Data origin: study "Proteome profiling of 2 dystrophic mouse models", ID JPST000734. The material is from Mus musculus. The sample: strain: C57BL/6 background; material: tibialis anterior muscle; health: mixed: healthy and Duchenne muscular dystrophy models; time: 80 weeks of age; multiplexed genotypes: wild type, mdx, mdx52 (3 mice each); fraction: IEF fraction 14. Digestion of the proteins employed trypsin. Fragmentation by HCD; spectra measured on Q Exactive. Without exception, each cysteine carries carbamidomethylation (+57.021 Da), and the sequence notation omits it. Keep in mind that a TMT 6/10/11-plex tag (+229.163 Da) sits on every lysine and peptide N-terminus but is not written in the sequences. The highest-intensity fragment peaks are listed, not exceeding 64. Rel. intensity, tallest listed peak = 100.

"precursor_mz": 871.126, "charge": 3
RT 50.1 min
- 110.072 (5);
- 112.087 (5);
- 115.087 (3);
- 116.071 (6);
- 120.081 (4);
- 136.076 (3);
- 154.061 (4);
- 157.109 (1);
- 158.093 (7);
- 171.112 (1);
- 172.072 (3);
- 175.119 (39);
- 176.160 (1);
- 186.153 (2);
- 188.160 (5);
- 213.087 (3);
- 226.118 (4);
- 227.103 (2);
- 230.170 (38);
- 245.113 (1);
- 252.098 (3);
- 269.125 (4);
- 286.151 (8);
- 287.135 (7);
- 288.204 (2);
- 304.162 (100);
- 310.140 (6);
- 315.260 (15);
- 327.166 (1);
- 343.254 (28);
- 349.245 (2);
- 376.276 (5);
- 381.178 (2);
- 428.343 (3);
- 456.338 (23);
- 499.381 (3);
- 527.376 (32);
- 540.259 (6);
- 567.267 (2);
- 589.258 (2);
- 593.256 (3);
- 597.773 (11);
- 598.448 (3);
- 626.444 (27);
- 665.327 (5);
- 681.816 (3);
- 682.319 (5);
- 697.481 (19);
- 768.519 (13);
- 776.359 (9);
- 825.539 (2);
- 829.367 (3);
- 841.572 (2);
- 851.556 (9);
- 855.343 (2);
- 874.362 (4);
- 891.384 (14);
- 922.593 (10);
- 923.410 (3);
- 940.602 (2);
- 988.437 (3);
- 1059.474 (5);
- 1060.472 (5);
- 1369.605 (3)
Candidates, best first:
- LLAVAATAPPDAPN[+0.9840]REEVFDER (very strong, 99%)
PTMs: deamidation on N14
Intensity explained: 81%
Cleavages seen: 14 of 21
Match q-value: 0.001
Source protein: Vinculin (Vcl, Q64727)
Location: 608-629
Observed mass: 2610.356 Da
Residues the ladder does not order: T7-A8, P9-D11, A12-P13, V18-D20
Assignments: 304.162: y(2); 175.119: y(1); 230.170: tag ion; 527.376: b(3); 343.254: b(1); 626.444: b(4); 456.338: b(2); 697.481: b(5); 315.260: a(1); 768.519: b(6); 597.773: y(9)(2+); 922.593: b(8)-18; 851.556: b(7)-18; 776.359: y(6)-18; 286.151: y(2)-18; 287.135: y(2)-17; 158.093: y(1)-17; 310.140: internal PPD; 540.259: y(8)(2+); 112.087: R-17 immonium; 665.327: y(5); 120.081: F immonium; 213.087: internal PD; 923.410: y(7); 681.816: y(11)(2+); 428.343: a(2); 499.381: a(3); 598.448: a(4); 593.256: internal PPDAPN[+0.9840]; 589.258: y(9)-17(2+); 940.602: b(8); 381.178: internal APPD; 157.109: y(1)-18; 171.112: internal AV